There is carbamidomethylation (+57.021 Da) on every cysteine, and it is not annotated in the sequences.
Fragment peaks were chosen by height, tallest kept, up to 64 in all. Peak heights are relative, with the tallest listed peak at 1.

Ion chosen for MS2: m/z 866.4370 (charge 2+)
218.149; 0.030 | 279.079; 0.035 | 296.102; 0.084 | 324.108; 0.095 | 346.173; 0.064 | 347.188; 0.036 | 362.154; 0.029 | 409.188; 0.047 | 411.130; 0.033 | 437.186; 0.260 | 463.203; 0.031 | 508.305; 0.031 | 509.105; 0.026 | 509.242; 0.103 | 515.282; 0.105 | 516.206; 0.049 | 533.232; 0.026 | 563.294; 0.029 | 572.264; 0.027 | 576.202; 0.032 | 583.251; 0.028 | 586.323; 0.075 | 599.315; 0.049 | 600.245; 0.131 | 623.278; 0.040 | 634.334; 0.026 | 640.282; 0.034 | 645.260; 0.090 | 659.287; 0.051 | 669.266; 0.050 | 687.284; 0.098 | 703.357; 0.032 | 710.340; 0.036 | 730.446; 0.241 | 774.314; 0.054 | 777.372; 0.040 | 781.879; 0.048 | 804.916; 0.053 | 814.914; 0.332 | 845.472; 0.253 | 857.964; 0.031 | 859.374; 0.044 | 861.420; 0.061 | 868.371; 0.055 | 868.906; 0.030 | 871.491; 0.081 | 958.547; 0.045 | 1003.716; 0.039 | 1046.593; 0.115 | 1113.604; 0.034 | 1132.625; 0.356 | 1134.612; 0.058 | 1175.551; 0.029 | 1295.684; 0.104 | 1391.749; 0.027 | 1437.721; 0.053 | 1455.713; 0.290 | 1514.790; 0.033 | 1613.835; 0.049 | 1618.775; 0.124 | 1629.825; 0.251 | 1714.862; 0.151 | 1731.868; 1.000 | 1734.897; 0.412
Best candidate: LYCYSSIDK[hydroxyisobutyryl]LNAAK
Estimated probability: 80%
Alternatives: LYCYSSIDKLNAAK[hydroxyisobutyryl] (10%)
The doubt is over which residue is modified.
Source protein: Hemopexin (Hpx, Q91X72)
Position in protein: 431-444
Measured neutral mass: 1730.859 Da
Peaks accounted for under the best match:
218.149,y2+
409.188,a3+
437.186,b3+
600.245,b4+
659.287,a5+
669.266,b5-H2O+
687.284,b5+
730.446,y6+
774.314,b6+
845.472,y7+
958.547,y8+
1132.625,y10+
1295.684,y11+
1437.721,y12-H2O+
1455.713,y12+
1618.775,y13+
1731.868,parent+

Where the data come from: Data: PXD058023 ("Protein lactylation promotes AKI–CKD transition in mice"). Derived from Mus musculus. The digesting enzyme was trypsin. Data acquired on timsTOF Pro. Note that fragments of known charge are reported as if singly charged.